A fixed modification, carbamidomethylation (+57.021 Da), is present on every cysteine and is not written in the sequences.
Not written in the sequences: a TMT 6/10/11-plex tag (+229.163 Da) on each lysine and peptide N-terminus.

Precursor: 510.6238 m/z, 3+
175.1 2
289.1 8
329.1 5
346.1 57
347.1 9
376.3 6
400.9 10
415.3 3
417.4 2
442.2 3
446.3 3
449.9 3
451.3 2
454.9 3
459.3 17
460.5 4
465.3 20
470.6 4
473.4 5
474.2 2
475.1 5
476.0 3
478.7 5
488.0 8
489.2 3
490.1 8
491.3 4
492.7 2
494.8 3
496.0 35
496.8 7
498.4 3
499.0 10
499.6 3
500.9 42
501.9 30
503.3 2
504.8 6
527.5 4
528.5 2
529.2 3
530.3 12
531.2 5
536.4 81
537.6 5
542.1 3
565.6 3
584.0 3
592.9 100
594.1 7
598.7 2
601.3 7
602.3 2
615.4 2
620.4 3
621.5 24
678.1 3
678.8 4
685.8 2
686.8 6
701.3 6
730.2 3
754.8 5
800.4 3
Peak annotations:
- 175.1: y1
- 289.1: y2
- 329.1: y3-NH3
- 346.1: y3
- 400.9: b6++
- 442.2: y4-NH3
- 459.3: y4
- 465.3: b7++
- 500.9: b8++
- 530.3: y5
- 531.2: y5 isotope
- 536.4: b9++
- 592.9: b10++
- 601.3: y6
- 602.3: y6 isotope
- 621.5: b11++
- 701.3: b5
- 800.4: b6
Match: AVTAEVEAALGNR (0.99)
Molecular formula: C62[13C]4H113N18[15N]O22
Monoisotopic mass: 1528.8412 Da
Intensity explained: 62%
Bond coverage: 8 of 12
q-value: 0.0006
Precursor neutral mass: 1528.850 Da
Residues the ladder does not order: A1-E5

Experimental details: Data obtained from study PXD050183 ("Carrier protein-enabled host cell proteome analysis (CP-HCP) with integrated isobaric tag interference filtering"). The biological material was derived from Escherichia coli. The study tests how a high-abundance recombinant protein (BSA) interferes with quantification of E. coli host cell proteins in TMT-multiplexed carrier-proteome experiments. It compares MS2 and MS3 (SPS with real-time search) acquisition methods and introduces an interference detection channel to flag co-isolation and co-fragmentation. Recorded for this sample: strain: DH5-alpha; material: cell lysate digest; medium: LB broth. Enzyme used for proteolysis: trypsin. The instrument in this experiment was Orbitrap Fusion; ions were fragmented by CID. Expect fragment mass errors of up to 0.5 m/z.